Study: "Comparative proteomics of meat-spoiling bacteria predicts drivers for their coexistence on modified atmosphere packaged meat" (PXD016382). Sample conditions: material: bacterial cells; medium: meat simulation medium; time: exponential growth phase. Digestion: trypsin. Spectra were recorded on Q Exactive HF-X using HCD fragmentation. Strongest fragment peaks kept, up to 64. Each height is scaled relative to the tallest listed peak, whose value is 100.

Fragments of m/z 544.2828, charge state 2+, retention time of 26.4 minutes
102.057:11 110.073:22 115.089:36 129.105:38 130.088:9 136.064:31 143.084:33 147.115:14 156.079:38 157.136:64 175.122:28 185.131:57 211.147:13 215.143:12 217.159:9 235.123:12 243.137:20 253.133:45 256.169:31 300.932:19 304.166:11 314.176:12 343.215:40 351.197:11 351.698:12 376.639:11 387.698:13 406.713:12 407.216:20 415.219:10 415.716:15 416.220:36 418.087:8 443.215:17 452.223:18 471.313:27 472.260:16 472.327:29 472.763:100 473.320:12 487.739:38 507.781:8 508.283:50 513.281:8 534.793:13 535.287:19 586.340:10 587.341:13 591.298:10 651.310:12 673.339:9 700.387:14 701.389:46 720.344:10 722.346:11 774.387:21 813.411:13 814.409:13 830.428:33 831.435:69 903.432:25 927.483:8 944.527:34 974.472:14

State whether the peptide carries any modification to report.
None.

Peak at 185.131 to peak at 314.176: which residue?
It works out to 129.045, which fits glutamate (E) (residue mass 129.043).

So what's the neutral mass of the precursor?
The calculation (m/z − 1.00728) × 2 returns 1086.551 Da.

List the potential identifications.
IAETEKYPH [confident]

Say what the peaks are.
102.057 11 Imm-E
110.073 22 Imm-H
115.089 36 none
129.105 38 none
130.088 9 none
136.064 31 none
143.084 33 none
147.115 14 none
156.079 38 y(1)
157.136 64 a(2)
175.122 28 none
185.131 57 b(2)
211.147 13 none
215.143 12 none
217.159 9 none
235.123 12 y(2)-H2O
243.137 20 none
253.133 45 y(2)
256.169 31 none
300.932 19 none
304.166 11 none
314.176 12 b(3)
343.215 40 none
351.197 11 none
351.698 12 none
376.639 11 none
387.698 13 y(6)++
406.713 12 none
407.216 20 none
415.219 10 none
415.716 15 none
416.220 36 none
418.087 8 none
443.215 17 y(7)-H2O++
452.223 18 y(7)++
471.313 27 none
472.260 16 none
472.327 29 none
472.763 100 none
473.320 12 none
487.739 38 y(8)++
507.781 8 none
508.283 50 none
513.281 8 none
534.793 13 none
535.287 19 none
586.340 10 none
587.341 13 none
591.298 10 none
651.310 12 none
673.339 9 y(5)
700.387 14 none
701.389 46 none
720.344 10 none
722.346 11 none
774.387 21 y(6)
813.411 13 none
814.409 13 none
830.428 33 none
831.435 69 none
903.432 25 y(7)
927.483 8 none
944.527 34 none
974.472 14 y(8)

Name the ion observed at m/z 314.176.
Peak at m/z 314.176, assigned b(3): the first 3 residues (IAE), charge 1+.

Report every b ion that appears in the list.
b2 and b3.